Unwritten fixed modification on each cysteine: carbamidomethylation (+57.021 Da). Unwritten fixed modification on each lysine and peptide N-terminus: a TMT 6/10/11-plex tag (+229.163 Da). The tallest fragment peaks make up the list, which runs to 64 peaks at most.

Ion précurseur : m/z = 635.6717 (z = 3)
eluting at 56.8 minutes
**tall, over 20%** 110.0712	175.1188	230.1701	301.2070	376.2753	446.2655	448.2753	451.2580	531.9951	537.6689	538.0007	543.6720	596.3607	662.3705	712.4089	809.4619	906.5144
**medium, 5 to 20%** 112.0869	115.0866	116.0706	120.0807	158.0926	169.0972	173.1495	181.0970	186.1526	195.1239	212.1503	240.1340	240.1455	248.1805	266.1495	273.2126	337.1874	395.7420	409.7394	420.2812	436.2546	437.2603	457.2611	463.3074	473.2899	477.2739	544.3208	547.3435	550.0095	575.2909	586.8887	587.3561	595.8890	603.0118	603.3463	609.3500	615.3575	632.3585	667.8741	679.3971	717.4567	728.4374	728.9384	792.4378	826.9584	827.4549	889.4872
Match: AFVDRT[Phospho]PPPAAVAQR
P(correct): 0.99
Could also be: none found
Formula: C79[13C]4H135N23[15N]O25P; Mass error: +3.2 ppm; Intensity explained: 54%
Fragment annotation: y1 (175.12) | y5 (544.32) | y6 (615.36) | y7 (712.41) | y8 (809.46) | y9 (906.51) | b1 (301.21) | b2 (448.28) | b3 (547.34) | b4 (662.37) | b5++ (409.74) | y1-NH3 (158.09) | y8-NH3 (792.44) | y9-NH3 (889.49) | b6-H3PO4++ (451.26) | b10-H3PO4++ (632.36) | b11-H3PO4++ (667.87) | a1 (273.21) | a2 (420.28) | precursor-H3PO4+++ (603.01) | int(PAA) (240.13) | int(PPA) (266.15) | int(PPAA) (337.19) | int(PPAAV) (436.25) | imm R-NH3 (112.09) | imm F (120.08) | tag ion (230.17) | precursor-H3PO4+++ isotope (603.35)

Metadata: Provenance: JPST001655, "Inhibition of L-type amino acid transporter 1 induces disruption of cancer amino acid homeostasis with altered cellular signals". The sample was prepared from Homo sapiens. Sample details: material: biliary tract cancer cells; strain: KKU-100; time: 15 min; extract: Fe(III)-IMAC phosphopeptide enrichment. Digestion enzyme: trypsin. Mass spectrometer used: Q Exactive.